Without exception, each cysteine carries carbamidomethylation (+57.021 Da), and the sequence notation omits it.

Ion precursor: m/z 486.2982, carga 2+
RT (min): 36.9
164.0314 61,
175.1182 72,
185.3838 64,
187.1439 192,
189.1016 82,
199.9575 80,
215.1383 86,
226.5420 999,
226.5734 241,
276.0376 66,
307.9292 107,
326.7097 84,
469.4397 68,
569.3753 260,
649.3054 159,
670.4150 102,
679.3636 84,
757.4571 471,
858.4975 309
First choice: ITSTPAIIR
Reliability: almost certain
Molecular formula: C43H78N12O13 | Calculated mass: 970.5811 Da | Precursor error: +0.7 ppm | Cleavages seen: 5 of 8 | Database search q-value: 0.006 | Protein: Outer membrane protein assembly factor BamB, contains PQQ-like beta-propeller repeat (SAMN02745226_00208, A0A1M7RVC9) | Protein positions: 316-324 | Species: Fervidobacterium gondwanense | Precursor neutral mass: 970.582 Da
Matched peaks: y(1) at 175.1182, a(2) at 187.1439, b(2) at 215.1383, y(6)-18^2 at 326.7097, y(5) at 569.3753, y(6) at 670.4150, y(7) at 757.4571, y(8) at 858.4975

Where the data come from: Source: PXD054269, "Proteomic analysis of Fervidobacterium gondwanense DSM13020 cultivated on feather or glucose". The sample material stems from Fervidobacterium gondwanense DSM 13020. Experimental condition: strain: DSM 13020; genome: CP126501. Proteins were cut into peptides with trypsin. These spectra were measured on Orbitrap Exploris 480.